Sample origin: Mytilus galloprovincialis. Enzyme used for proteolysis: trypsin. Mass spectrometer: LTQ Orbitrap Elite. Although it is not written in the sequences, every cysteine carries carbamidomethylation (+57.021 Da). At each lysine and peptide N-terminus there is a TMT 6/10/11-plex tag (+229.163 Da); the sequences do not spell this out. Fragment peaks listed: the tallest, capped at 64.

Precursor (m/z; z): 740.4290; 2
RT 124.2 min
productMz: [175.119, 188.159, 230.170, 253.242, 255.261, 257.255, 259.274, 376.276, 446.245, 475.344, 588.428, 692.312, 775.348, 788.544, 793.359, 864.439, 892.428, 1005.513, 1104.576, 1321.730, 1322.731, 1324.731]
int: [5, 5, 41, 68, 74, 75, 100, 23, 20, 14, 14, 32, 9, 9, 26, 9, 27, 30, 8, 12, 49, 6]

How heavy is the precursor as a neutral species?
Result 1478.843 Da; calc: (m/z − 1.00728) × 2.

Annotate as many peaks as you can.
y(1) +K at 376.276 | y(2) +V at 475.344 | y(3) +L at 588.428 | y(5) +TV at 788.544 | b(2) +TD at 446.245 | b(4) +MD at 692.312 | b(5) +T at 793.359 | b(6) +V at 892.428 | b(7) +L at 1005.513 | b(8) +V at 1104.576 | b(5)-H2O at 775.348 | a(6) at 864.439 | cleaved tag at 230.170

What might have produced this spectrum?
TDMDTVLVK
Confidence: 99%

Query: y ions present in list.
y1, y2, y3 and y5.

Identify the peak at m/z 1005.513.
The ion at m/z 1005.513 is b(7), corresponding to the first 7 residues (TDMDTVL), charge 1+.

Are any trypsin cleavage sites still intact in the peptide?
No site was missed.

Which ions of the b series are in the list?
b2, b4, b5, b6, b7 and b8.